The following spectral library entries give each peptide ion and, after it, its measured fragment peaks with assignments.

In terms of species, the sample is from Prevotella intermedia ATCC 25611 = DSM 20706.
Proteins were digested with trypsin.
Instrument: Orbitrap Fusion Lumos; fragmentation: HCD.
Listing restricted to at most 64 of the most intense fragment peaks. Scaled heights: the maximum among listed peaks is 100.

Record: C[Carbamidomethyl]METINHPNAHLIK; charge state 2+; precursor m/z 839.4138
pk 110.071 28 "H immonium"
pk 129.102 11 "y1-H2O"
pk 130.086 6 "y1-NH3"
pk 133.043 10 "a1"
pk 147.113 21 "y1"
pk 178.245 6
pk 216.080 47
pk 251.150 7 "internal-HL"
pk 260.197 29 "y2"
pk 264.084 39 "a2"
pk 292.079 46 "b2"
pk 373.281 20 "y3"
pk 392.204 8
pk 420.199 17 "internal-HPNA"
pk 421.121 43 "b3"
pk 504.158 37 "b4-H2O"
pk 505.288 7
pk 510.340 12 "y4"
pk 522.169 28 "b4"
pk 533.283 27 "internal-PNAHL"
pk 581.377 9 "y5"
pk 617.242 16 "b5-H2O"
pk 629.354 9 "y11++"
pk 630.767 20
pk 639.279 67
pk 644.272 6 "b11-H2O++"
pk 644.766 14 "b11-NH3++"
pk 646.367 21 "internal-PNAHLI"
pk 653.277 67 "b11++"
pk 671.300 6
pk 693.878 9 "y12++"
pk 695.421 9 "y6"
pk 695.822 18
pk 701.307 9 "b12-NH3++"
pk 709.819 32 "b12++"
pk 749.297 6 "b6"
pk 756.389 6
pk 759.397 7 "y13++"
pk 766.361 13 "b13++"
pk 775.449 6 "y7-NH3"
pk 784.385 10
pk 792.473 100 "y7"
pk 830.408 10 "parent-H2O++"
pk 830.903 23 "parent-NH3++"
pk 842.358 7
pk 858.359 15 "a7"
pk 869.332 8 "b7-NH3"
pk 885.430 7
pk 886.353 30 "b7"
pk 897.470 12
pk 911.521 9
pk 929.531 26 "y8"
pk 1014.475 6
pk 1026.548 10 "y9-NH3"
pk 1043.573 41 "y9"
pk 1097.450 6 "b9"
pk 1140.490 6 "a10"
pk 1151.462 10 "b10-NH3"
pk 1156.657 17 "y10"
pk 1168.486 30 "b10"
pk 1257.704 25 "y11"
pk 1305.542 24 "b11"
pk 1386.746 14 "y12"
pk 1418.628 9 "b12"
How sure: 99%

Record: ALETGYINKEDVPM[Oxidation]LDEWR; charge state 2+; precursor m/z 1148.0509
pk 129.102 7
pk 136.075 12 "Y immonium"
pk 157.133 21 "a2"
pk 175.119 18 "y1"
pk 178.241 8
pk 185.128 27 "b2"
pk 226.119 7
pk 243.145 8 "internal-NK"
pk 314.171 13 "b3"
pk 322.140 16 "internal-TGY"
pk 359.183 12
pk 361.198 30 "y2"
pk 377.193 12
pk 393.178 6
pk 415.218 7 "b4"
pk 432.213 8
pk 433.172 8
pk 454.230 12 "b5-H2O"
pk 472.240 21 "b5"
pk 490.241 38 "y3"
pk 504.210 8
pk 506.236 12
pk 522.220 10
pk 564.266 7
pk 586.282 7
pk 589.297 8
pk 590.283 8
pk 605.269 9 "y4"
pk 607.309 22 "a6"
pk 617.294 21 "b6-H2O"
pk 635.303 34 "b6"
pk 718.352 8 "y5"
pk 730.376 7 "b7-H2O"
pk 748.387 10 "b7"
pk 862.430 7 "b8"
pk 898.442 82 "y7-CH4SO"
pk 946.441 11
pk 959.469 8 "y16-CH4SO++"
pk 962.439 100 "y7"
pk 991.468 10 "y16++"
pk 997.509 35 "y8-CH4SO"
pk 1056.497 7
pk 1061.508 44 "y8"
pk 1102.545 8 "b10-NH3"
pk 1107.544 12
pk 1112.536 26 "y18++"
pk 1116.052 55 "parent-CH4SO++"
pk 1119.568 14 "b10"
pk 1139.047 9 "parent-H2O++"
pk 1176.535 29 "y9"
pk 1234.594 32 "b11"
pk 1241.579 34 "y10-CH4SO"
pk 1305.578 36 "y10"
pk 1333.661 24 "b12"
pk 1369.672 20 "y11-CH4SO"
pk 1433.672 20 "y11"
pk 1466.693 7
pk 1483.716 41 "y12-CH4SO"
pk 1530.685 8 "y12-NH3"
pk 1531.696 9 "y12-NH3 iso1"
pk 1547.712 42 "y12"
pk 1596.801 16 "y13-CH4SO"
pk 1660.795 18 "y13"
pk 1880.883 7 "y15"
How sure: 99%

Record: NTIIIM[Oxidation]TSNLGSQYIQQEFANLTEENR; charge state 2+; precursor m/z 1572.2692
pk 108.034 13
pk 110.305 11
pk 110.579 14
pk 113.114 11
pk 119.608 12
pk 119.955 15
pk 158.135 14
pk 161.000 19
pk 175.119 21 "y1"
pk 178.237 41
pk 178.246 100
pk 198.088 21 "b2-H2O"
pk 198.752 18
pk 204.756 17
pk 207.711 16
pk 213.015 17
pk 216.098 40 "b2"
pk 262.559 20
pk 268.872 20
pk 283.176 23
pk 289.162 52 "y2"
pk 301.189 24 "a3"
pk 311.171 55 "b3-H2O"
pk 329.183 93 "b3"
pk 374.209 22 "internal-IIM[Oxidation]"
pk 402.534 19
pk 418.206 25 "y3"
pk 442.266 64 "b4"
pk 547.248 50 "y4"
pk 555.348 23 "b5"
pk 648.294 71 "y5"
pk 761.383 54 "y6"
pk 875.420 73 "y7"
pk 946.461 72 "y8"
pk 1093.525 54 "y9"
pk 1222.571 38 "y10"
pk 1350.629 43 "y11"
pk 1457.181 20
pk 1462.648 31
pk 1478.688 46 "y12"
pk 1479.696 66 "y12 iso1"
pk 1573.893 35
pk 1592.778 42
pk 1755.839 38
How sure: 99%

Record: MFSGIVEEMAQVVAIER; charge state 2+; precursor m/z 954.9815
pk 104.053 8 "M immonium"
pk 120.081 4 "F immonium"
pk 143.118 3
pk 152.632 3
pk 172.116 3
pk 175.119 14 "y1"
pk 178.243 11
pk 206.100 5
pk 229.119 5 "internal-VE"
pk 230.150 5
pk 235.108 3 "internal-FS"
pk 251.121 28 "a2"
pk 258.145 20 "internal-SGI"
pk 270.181 4 "internal-GIV"
pk 274.119 4 "internal-FSG-H2O"
pk 279.116 16 "b2"
pk 292.129 5 "internal-FSG"
pk 304.162 12 "y2"
pk 347.179 6
pk 348.139 2 "b3-H2O"
pk 357.214 4 "internal-SGIV"
pk 358.161 4 "internal-VEE"
pk 360.192 4
pk 366.149 5 "b3"
pk 377.219 9
pk 389.186 7
pk 405.159 16 "b4-H2O"
pk 405.214 7 "internal-FSGI"
pk 417.246 8 "y3"
pk 423.170 14 "b4"
pk 434.212 3
pk 443.229 3
pk 460.258 4
pk 477.217 2
pk 486.261 2
pk 488.283 18 "y4"
pk 490.250 3
pk 504.282 3
pk 508.260 15 "a5"
pk 518.242 2 "b5-H2O"
pk 536.255 8 "b5"
pk 587.352 17 "y5"
pk 597.286 3
pk 615.300 3
pk 635.320 3 "b6"
pk 686.421 14 "y6"
pk 688.299 3
pk 746.346 2
pk 797.455 3 "y7-NH3"
pk 814.479 20 "y7"
pk 885.516 41 "y8"
pk 893.412 3 "b8"
pk 1016.556 38 "y9"
pk 1127.585 4 "y10-H2O"
pk 1145.599 48 "y10"
pk 1256.626 4 "y11-H2O"
pk 1257.633 5 "y11-H2O iso1"
pk 1258.617 3
pk 1274.640 81 "y11"
pk 1356.698 4
pk 1373.708 100 "y12"
pk 1486.791 9 "y13"
pk 1543.812 10 "y14"
pk 1630.846 13 "y15"
How sure: 99%

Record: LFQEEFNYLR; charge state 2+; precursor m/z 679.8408
pk 101.071 21 "Q immonium"
pk 102.055 4 "E immonium"
pk 120.081 60 "F immonium"
pk 122.056 3
pk 129.102 2
pk 136.076 6 "Y immonium"
pk 159.092 4
pk 165.102 9
pk 173.128 8
pk 175.119 20 "y1"
pk 178.247 3
pk 201.123 4
pk 213.087 4
pk 216.098 2
pk 228.134 3
pk 230.114 4 "internal-QE-CO"
pk 231.098 3
pk 233.165 72 "a2"
pk 240.098 4 "internal-QE-H2O"
pk 241.082 8
pk 258.109 9 "internal-QE"
pk 259.108 5
pk 261.160 21 "b2"
pk 262.085 3
pk 262.118 3 "internal-FN"
pk 276.134 17 "internal-FQ"
pk 288.203 11 "y2"
pk 331.124 3
pk 366.130 2
pk 369.141 3 "internal-QEE-H2O"
pk 370.125 5
pk 387.152 4 "internal-QEE"
pk 389.219 9 "b3"
pk 395.204 2
pk 405.177 4 "internal-FQE"
pk 451.267 15 "y3"
pk 517.193 2
pk 518.261 3 "b4"
pk 531.753 4
pk 534.219 3 "internal-FQEE"
pk 540.760 53 "y8-H2O++"
pk 548.283 4 "y4-NH3"
pk 565.310 26 "y4"
pk 576.278 2
pk 605.781 4
pk 614.784 3 "y9-NH3++"
pk 695.351 4 "y5-NH3"
pk 712.378 49 "y5"
pk 784.493 9
pk 794.299 4
pk 823.410 5 "y6-H2O"
pk 824.401 3 "y6-NH3"
pk 840.349 4
pk 841.420 58 "y6"
pk 913.535 3
pk 952.451 7 "y7-H2O"
pk 970.462 100 "y7"
pk 1015.462 2
pk 1063.487 4
pk 1080.511 13 "y8-H2O"
pk 1081.497 39 "y8-NH3"
pk 1098.521 92 "y8"
pk 1101.458 4
pk 1245.589 13 "y9"
How sure: 99%